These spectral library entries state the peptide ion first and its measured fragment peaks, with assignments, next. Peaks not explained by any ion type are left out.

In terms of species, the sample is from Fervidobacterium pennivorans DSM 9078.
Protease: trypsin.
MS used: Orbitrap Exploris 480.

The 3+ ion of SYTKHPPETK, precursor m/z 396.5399
-----
[129.1022, 999] "y(1)-H2O+"
[130.0865, 211] "y(1)-NH3+"
[136.0757, 164] "imm. Y"
[147.1128, 329] "y(1)+"
[223.1078, 425] "a(2)+"
[230.1498, 90] "y(2)-H2O+"
[248.1609, 119] "y(2)+"
[251.1032, 36] "b(2)+"
[286.1576, 76] "y(5)++"
[324.1556, 47] "a(3)+"
[354.6868, 38] "y(6)++"
[469.2610, 39] "y(8)++"
[474.2586, 135] "y(4)+"
[571.3081, 221] "y(5)+"
[599.2953, 52] "b(5)-H2O+"
[708.3746, 49] "y(6)+"
-----
Estimated confidence: very strong